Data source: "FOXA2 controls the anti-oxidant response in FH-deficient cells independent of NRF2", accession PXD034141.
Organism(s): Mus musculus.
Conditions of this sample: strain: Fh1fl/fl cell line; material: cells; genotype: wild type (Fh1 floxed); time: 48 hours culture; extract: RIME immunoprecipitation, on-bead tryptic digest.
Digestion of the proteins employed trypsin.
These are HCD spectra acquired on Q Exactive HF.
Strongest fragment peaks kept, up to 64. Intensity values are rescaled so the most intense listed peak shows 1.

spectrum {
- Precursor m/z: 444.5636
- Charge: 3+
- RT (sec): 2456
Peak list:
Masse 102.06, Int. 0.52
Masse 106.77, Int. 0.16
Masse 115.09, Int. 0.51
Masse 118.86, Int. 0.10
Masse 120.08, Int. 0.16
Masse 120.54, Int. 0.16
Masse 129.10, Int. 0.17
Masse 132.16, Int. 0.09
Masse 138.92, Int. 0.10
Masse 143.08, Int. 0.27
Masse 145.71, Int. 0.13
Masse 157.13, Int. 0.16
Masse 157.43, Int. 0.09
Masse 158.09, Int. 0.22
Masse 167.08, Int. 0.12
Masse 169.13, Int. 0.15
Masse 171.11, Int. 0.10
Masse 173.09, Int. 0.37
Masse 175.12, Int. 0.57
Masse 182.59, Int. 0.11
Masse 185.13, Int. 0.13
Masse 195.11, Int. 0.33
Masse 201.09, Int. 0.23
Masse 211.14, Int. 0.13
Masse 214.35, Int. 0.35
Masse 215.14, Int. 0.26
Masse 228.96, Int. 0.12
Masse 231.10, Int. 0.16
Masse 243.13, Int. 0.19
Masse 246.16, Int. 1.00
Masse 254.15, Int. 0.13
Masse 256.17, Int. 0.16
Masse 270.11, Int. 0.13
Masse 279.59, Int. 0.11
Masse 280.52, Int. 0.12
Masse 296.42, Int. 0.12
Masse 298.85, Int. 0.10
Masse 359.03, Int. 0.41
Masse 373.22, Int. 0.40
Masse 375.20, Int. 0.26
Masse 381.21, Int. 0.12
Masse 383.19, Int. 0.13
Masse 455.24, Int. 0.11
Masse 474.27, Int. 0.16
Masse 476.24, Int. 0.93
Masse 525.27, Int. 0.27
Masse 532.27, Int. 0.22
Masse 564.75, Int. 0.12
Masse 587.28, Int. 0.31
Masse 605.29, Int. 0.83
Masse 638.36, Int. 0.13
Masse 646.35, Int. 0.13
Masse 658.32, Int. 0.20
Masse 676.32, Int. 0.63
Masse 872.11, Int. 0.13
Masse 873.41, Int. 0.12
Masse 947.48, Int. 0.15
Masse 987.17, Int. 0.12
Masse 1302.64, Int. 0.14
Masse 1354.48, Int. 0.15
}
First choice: AALEGTLAETEAR
Assignment confidence: confident, 99%
Modified residues: none
Error: -2.9 ppm
Explained intensity: 60%
Bonds covered: 9 of 12
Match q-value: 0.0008
Organism: Mus musculus
Stretches of unproven order: G5-L7
Peaks accounted for:
102.06,imm. E
115.09,a2
143.08,b2
157.13,internal AL-28
158.09,y1-17
173.09,internal AE-28
175.12,y1
185.13,internal AL
201.09,internal AE
215.14,internal TL
231.10,internal ET
243.13,internal LE
246.16,y2
256.17,b3
375.20,y3
476.24,y4
525.27,b6-18
587.28,y5-18
605.29,y5
638.36,b7-18
658.32,y6-18
676.32,y6
947.48,y9